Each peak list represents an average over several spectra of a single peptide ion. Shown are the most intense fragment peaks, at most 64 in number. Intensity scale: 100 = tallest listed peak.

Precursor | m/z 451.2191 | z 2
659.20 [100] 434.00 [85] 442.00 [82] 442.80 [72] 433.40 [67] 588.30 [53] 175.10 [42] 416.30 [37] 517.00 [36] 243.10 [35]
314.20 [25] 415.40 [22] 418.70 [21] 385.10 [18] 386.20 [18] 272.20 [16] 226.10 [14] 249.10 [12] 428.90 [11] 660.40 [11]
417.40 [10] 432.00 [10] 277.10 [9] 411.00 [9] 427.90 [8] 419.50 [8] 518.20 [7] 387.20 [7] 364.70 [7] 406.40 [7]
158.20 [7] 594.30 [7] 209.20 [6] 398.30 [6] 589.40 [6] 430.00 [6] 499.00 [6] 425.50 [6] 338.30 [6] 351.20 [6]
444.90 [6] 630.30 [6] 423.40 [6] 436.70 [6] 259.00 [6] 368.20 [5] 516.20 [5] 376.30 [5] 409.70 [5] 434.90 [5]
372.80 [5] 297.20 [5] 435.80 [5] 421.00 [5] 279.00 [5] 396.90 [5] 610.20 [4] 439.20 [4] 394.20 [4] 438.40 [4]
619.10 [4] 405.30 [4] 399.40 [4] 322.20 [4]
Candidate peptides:
#1 NQAAMNPR	99%
Modified residues: none; Formula: C35H60N14O12S; Theoretical neutral mass: 900.4236 Da; Bonds covered: 6 of 7; From protein: Ribosome-associated molecular chaperone sks2 (sks2, Q10284); Location: 59-66; Order not shown by the fragments: N1-Q2
Ion assignments: y(1) (175.10) | b(2)-NH3 (226.10) | b(2) (243.10) | y(2) (272.20) | b(3)-NH3 (297.20) | b(3) (314.20) | b(4) (385.10) | y(3) (386.20) | parent-H2O^2 (442.00) | b(5) (516.20) | y(5) (588.30) | y(5) M+1 (589.40) | b(6) (630.30) | y(6) (659.20)

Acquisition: Species sampled: Schizosaccharomyces pombe. The technique used to fragment the peptides was CID. Fragment m/z values are accurate only to about 0.5.